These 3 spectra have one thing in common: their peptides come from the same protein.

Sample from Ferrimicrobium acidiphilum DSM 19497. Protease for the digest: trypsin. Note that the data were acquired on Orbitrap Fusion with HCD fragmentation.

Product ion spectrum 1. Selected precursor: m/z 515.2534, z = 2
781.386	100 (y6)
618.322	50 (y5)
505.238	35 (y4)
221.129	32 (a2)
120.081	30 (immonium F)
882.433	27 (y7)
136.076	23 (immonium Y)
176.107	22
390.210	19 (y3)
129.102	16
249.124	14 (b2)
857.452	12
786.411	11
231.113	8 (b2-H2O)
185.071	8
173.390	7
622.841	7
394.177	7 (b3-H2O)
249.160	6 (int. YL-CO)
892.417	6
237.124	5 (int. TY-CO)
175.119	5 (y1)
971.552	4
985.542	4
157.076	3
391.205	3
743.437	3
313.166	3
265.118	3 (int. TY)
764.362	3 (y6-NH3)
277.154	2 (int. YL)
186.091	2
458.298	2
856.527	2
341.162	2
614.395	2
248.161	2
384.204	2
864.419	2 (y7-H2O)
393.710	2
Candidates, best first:
1. FTYLDQSR: 0.99

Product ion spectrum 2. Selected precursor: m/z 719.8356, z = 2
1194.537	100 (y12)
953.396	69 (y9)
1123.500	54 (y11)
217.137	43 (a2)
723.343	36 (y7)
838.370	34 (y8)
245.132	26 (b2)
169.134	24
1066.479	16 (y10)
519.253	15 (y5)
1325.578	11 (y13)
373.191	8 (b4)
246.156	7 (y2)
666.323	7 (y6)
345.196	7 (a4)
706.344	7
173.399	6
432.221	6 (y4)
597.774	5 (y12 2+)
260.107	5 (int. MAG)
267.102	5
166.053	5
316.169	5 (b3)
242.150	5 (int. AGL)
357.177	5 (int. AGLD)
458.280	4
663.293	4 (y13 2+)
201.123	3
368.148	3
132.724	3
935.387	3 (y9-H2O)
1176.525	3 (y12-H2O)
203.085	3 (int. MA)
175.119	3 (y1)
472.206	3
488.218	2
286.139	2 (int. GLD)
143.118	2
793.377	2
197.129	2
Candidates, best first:
1. IMAGLDDGFSGEAR: 0.99

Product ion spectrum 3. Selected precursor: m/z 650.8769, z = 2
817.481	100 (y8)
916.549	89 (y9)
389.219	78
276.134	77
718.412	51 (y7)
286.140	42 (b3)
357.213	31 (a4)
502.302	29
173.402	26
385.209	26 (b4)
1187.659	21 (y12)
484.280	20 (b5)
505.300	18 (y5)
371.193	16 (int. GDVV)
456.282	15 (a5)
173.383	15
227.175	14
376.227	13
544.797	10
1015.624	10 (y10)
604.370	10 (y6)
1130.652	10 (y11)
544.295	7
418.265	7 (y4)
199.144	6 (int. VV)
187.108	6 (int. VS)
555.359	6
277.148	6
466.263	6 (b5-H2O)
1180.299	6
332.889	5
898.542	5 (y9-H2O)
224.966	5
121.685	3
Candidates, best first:
1. LGDVVVNVSGLTK: 0.99

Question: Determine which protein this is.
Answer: Energy-dependent translational throttle protein EttA (ettA, A0A0D8FU70).

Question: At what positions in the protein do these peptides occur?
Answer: IMAGLDDGFSGEAR (62-75), LGDVVVNVSGLTK (332-344), FTYLDQSR (401-408).

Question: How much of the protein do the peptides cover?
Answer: 35 out of 568 residues (6%).